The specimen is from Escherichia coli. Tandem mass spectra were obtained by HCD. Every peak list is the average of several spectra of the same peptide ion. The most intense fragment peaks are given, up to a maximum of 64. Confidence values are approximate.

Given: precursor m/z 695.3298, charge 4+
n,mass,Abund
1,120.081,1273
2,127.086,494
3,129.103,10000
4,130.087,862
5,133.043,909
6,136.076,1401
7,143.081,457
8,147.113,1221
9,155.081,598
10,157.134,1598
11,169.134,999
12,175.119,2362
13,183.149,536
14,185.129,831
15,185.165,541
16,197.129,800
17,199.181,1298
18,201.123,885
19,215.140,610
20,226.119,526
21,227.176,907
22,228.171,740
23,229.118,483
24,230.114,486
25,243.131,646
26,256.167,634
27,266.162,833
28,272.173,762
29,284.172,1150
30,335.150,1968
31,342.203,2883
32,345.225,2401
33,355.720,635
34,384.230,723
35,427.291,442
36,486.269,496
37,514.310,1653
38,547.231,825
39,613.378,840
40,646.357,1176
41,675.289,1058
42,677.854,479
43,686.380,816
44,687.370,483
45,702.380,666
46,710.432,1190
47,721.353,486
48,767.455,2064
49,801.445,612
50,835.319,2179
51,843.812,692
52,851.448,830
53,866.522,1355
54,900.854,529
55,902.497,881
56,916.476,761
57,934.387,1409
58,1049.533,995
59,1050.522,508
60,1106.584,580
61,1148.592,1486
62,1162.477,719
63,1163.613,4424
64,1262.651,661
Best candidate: GMC[+57.0215]SDKYFDEDHSNLIVGPVNKPR
Confidence: very likely, 90%
Modifications: carbamidomethylation on C3
Elemental formula: C119H184N34O39S2
Calculated monoisotopic mass: 2777.2901 Da
Matched intensity: 22%
Residues the ladder does not order: G1-K6, Y7-N14, N21-K22
Ion assignments: 120.081 imm F; 133.043 imm C(cam); 136.076 imm Y; 175.119 y1; 272.173 y2; 355.720 y6^2; 384.230 y7^2; 514.310 y4; 613.378 y5; 710.432 y6; 767.455 y7; 843.812 b14^2; 866.522 y8; 1050.522 y18^2